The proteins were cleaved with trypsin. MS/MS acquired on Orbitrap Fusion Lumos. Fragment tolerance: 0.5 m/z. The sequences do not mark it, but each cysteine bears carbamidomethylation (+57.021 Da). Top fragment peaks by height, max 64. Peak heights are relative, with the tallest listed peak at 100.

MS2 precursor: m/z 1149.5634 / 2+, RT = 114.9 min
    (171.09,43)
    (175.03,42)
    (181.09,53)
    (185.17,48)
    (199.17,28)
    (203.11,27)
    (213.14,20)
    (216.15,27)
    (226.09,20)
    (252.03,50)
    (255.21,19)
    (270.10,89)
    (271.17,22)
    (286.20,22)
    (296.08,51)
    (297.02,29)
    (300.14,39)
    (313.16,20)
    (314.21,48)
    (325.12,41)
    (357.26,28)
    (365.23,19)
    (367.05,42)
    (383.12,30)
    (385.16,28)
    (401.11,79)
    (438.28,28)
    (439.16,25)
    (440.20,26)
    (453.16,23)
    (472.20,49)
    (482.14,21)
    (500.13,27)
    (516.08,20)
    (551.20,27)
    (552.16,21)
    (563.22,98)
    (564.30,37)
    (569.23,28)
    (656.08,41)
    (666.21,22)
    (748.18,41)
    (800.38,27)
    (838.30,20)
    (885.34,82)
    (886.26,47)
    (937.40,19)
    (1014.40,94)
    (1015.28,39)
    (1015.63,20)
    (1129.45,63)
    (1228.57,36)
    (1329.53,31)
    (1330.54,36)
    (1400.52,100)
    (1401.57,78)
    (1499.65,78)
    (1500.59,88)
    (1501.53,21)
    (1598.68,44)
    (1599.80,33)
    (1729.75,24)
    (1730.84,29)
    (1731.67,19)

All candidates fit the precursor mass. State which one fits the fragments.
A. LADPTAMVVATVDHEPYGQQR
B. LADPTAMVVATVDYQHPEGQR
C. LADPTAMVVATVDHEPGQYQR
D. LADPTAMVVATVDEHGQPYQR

Option D. Matched b and y ions per candidate: 14 for A, 13 for B, 14 for C and 16 for D.

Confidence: very strong, 99%
Annotation:
| m/z | ion |
|---|---|
| 175.03 | y1 |
| 563.22 | y4 |
| 748.18 | y6 |
| 885.34 | y7 |
| 1014.40 | y8 |
| 1129.45 | y9 |
| 1228.57 | y10 |
| 1329.53 | y11 |
| 1400.52 | y12 |
| 1499.65 | y13 |
| 1598.68 | y14 |
| 800.38 | y14^2+ |
| 1729.75 | y15 |
| 185.17 | b2 |
| 300.14 | b3 |
| 569.23 | b6 |
| 551.20 | b6-H2O |
| 564.30 | y4 isotope |
| 886.26 | y7 isotope |
| 1015.28 | y8 isotope |
| 1401.57 | y12 isotope |
| 1500.59 | y13 isotope |
| 1599.80 | y14 isotope |
| 1730.84 | y15 isotope |